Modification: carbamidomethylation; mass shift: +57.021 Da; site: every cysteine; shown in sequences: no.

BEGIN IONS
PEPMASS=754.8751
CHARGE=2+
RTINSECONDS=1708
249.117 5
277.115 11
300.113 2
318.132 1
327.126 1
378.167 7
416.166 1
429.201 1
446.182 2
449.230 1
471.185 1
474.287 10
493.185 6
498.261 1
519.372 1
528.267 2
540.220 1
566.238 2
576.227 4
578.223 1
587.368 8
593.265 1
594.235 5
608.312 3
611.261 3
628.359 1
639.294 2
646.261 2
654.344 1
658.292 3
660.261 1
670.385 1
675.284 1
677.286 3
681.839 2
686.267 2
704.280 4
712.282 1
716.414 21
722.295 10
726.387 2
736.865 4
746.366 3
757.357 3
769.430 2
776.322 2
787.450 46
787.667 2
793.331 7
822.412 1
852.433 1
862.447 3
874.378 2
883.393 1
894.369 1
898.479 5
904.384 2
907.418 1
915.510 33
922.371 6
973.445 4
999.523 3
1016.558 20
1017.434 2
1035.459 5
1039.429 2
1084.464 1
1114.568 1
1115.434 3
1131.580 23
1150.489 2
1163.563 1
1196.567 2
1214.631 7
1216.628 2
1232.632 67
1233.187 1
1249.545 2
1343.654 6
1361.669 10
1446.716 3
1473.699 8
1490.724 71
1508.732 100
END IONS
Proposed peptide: FETDTQAEIDVIK
ID confidence: 99%
Error: -3.3 ppm | Matched intensity: 73% | Protein's organism: Periconia digitata | Residues whose order the peaks leave open: I12-K13
Annotated peaks: 474.287: y4 | 587.368: y5 +I | 716.414: y6 +E | 787.450: y7 +A | 915.510: y8 +Q | 1016.558: y9 +T | 1131.580: y10 +D | 1232.632: y11 +T | 1361.669: y12 +E | 277.115: b2 +FE | 378.167: b3 +T | 493.185: b4 +D | 594.235: b5 +T | 722.295: b6 +Q | 793.331: b7 +A | 922.371: b8 +E | 1035.459: b9 +I | 1150.489: b10 +D | 1249.545: b11 +V | 769.430: y7-18 | 898.479: y8-17 | 999.523: y9-17 | 1114.568: y10-17 | 1214.631: y11-18 | 608.312: y11-17^2 | 1343.654: y12-18 | 576.227: b5-18 | 704.280: b6-18 | 1017.434: b9-18 | 249.117: a2 | 566.238: a5 | 746.366: parent-17^2 | 1508.732: parent | 446.182: int TDTQ

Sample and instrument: Sample organism: Periconia digitata. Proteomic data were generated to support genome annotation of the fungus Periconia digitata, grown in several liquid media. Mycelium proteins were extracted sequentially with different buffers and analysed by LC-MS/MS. The sample: strain: Y3 (CNCM I-4278); material: mycelium. The proteins underwent trypsin digestion. Analysis was carried out on timsTOF Pro.